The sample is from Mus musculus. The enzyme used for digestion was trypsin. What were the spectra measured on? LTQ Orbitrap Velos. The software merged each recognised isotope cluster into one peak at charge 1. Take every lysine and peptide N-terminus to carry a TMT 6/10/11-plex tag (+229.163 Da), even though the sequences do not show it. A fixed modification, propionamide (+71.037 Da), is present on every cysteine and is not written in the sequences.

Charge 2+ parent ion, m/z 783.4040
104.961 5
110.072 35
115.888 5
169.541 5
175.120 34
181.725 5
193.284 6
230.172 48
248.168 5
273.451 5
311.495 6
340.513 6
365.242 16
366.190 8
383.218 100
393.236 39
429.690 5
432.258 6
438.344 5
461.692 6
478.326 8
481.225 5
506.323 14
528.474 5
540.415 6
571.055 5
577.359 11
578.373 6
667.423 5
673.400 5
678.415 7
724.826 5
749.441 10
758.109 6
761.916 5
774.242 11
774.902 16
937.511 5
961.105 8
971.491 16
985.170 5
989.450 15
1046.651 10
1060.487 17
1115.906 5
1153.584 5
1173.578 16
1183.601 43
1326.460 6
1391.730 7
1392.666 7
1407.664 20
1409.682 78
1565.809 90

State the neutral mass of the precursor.
A neutral mass of 1564.793 Da follows from (m/z − 1.00728) × 2.

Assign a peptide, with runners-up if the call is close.
YLATASTMDHAR
Estimated probability: 99%

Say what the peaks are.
{"110.072": "immonium H", "175.120": "y1", "230.172": "intact tag", "365.242": "a1", "366.190": "y3-NH3", "383.218": "y3", "393.236": "b1", "478.326": "a2", "481.225": "y4-NH3", "506.323": "b2", "577.359": "b3", "678.415": "b4", "749.441": "b5", "774.902": "precursor-NH3++", "937.511": "b7", "989.450": "y9", "1060.487": "y10", "1173.578": "y11", "1183.601": "b9", "1565.809": "precursor"}

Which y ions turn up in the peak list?
y1, y3, y9, y10 and y11.

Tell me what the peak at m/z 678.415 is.
Assignment for m/z 678.415: b4, i.e. the first 4 residues (YLAT), charge 1+.

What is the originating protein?
Myelin basic protein (Mbp, P04370), residues 146 to 157.